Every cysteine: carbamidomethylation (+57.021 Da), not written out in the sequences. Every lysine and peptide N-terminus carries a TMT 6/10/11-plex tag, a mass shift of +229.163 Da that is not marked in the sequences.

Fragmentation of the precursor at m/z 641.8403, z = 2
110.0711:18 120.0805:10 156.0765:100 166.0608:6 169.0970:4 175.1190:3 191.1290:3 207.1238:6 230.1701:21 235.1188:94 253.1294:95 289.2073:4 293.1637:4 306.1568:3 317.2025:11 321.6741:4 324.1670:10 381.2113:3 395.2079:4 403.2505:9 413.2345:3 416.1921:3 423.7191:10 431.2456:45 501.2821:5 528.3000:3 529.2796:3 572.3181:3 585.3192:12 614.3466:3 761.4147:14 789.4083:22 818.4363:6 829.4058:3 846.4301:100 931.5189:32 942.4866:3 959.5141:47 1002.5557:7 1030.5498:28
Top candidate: SNPGGFGIAPH
Certainty: 0.99
Modifications: only the fixed ones | Formula: C55[13C]4H88N15[15N]O16 | Calculated monoisotopic mass: 1281.6669 Da | Matched intensity: 93% | Bonds covered: 9 of 10 | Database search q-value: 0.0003
Peaks accounted for:
mz,ion
110.0711,immonium H
120.0805,immonium F
156.0765,y1
169.0970,int AP
230.1701,tag ion
235.1188,y2-H2O
253.1294,y2
289.2073,a1
306.1568,y3-H2O
317.2025,b1
324.1670,y3
403.2505,a2
413.2345,b2-H2O
416.1921,int PGGFG
431.2456,b2
528.3000,b3
529.2796,int PGGFGI
585.3192,b4
761.4147,a6
789.4083,b6
818.4363,a7
829.4058,b7-NH3
846.4301,b7
931.5189,a8
942.4866,b8-NH3
959.5141,b8
1002.5557,a9
1030.5498,b9

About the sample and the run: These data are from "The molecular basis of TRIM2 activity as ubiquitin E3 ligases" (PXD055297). Organisms in this study: Homo sapiens and Mus musculus. Experimental condition: method: TMT isobaric labelling, high pH reversed-phase fractionation, nanoLC-MS/MS DDA; fraction: fraction 10. Digestion: trypsin. Dissociation method: HCD.